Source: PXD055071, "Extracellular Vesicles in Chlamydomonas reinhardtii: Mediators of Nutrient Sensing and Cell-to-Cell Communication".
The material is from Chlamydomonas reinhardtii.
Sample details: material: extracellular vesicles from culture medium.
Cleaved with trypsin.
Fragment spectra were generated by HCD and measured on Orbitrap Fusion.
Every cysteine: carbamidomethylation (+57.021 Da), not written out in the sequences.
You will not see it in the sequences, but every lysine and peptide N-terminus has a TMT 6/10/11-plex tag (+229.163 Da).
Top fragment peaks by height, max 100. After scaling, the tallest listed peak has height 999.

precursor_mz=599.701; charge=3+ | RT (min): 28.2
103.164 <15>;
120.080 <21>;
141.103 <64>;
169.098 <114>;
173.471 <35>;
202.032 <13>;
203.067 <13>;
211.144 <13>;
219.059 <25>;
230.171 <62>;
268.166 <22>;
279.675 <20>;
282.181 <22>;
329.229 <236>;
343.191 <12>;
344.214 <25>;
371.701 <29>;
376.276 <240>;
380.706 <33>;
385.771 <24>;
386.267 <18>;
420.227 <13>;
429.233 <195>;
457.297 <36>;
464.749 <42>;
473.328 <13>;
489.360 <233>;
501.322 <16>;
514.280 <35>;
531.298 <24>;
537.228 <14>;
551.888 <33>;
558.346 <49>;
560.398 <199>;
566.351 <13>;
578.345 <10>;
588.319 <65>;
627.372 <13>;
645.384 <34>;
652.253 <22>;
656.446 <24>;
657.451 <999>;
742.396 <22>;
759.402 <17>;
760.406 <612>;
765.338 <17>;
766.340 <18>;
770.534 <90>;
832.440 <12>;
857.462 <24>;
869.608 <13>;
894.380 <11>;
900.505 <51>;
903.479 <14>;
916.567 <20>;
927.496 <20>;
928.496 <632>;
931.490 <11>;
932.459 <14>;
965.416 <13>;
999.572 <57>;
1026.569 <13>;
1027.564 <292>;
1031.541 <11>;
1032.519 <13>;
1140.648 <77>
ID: NLTSDPAVLPAIK, probability 0.99
Calculated monoisotopic mass: 1796.0813 Da; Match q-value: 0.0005; Precursor neutral mass: 1796.081 Da
Fragment matches: y1 376.276, y2 489.360, y3 560.398, y4 657.451, y4++ 329.229, y5 770.534, y5++ 385.771, y6 869.608, b1 344.214, b2 457.297, b3 558.346, b4 645.384, b5 760.406, b6 857.462, b7 928.496, b8 1027.564, b9 1140.648, b4-H2O 627.372, b5-H2O 742.396, a7 900.505, a8 999.572, int(PA-CO) 141.103, int(PA) 169.098, int(SD) 203.067, int(LP) 211.144, int(PAV) 268.166, int(LPA) 282.181, intact tag 230.171